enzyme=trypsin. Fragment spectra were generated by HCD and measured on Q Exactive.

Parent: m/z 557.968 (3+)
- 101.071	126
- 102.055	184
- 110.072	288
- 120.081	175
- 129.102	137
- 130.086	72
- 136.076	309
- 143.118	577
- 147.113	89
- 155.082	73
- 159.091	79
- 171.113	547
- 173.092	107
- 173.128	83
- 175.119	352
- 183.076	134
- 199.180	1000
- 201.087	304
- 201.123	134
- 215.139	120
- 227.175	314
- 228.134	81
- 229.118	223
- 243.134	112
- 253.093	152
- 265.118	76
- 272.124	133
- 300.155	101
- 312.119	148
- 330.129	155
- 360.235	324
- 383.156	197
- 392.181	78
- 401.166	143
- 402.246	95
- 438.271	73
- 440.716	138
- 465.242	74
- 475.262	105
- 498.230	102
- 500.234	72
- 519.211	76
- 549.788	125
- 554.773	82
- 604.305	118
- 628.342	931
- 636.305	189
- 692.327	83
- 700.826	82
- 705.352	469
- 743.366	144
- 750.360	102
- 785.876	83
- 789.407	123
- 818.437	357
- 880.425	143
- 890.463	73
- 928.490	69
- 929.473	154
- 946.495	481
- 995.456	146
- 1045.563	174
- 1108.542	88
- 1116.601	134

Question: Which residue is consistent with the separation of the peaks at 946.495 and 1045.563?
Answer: Observed 99.068, residue mass 99.068, matched to valine (V).

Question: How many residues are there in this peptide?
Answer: It contains 15 residues.

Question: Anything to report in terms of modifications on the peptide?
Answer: No reportable modification.

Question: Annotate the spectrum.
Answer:
- y(1), 175.119
- y(3), 360.235
- y(4), 475.262
- y(5), 604.305
- y(6), 705.352
- y(7), 818.437
- y(8), 946.495
- y(9), 1045.563
- y(10), 1116.601
- b(2), 227.175
- y(8)-H2O, 928.490
- y(8)-NH3, 929.473
- y(8)-NH3^2, 465.242
- a(2), 199.180
- int AEA, 272.124
- int EAV, 300.155
- int EAE-H2O, 312.119
- int EAE, 330.129
- int EAEA, 401.166
- imm(Q), 101.071
- imm(E), 102.055

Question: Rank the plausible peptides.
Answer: IIEAEAVQITEDGKR
Confidence in the match: 99%

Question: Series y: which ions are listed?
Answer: y1, y3, y4, y5, y6, y7, y8, y9 and y10.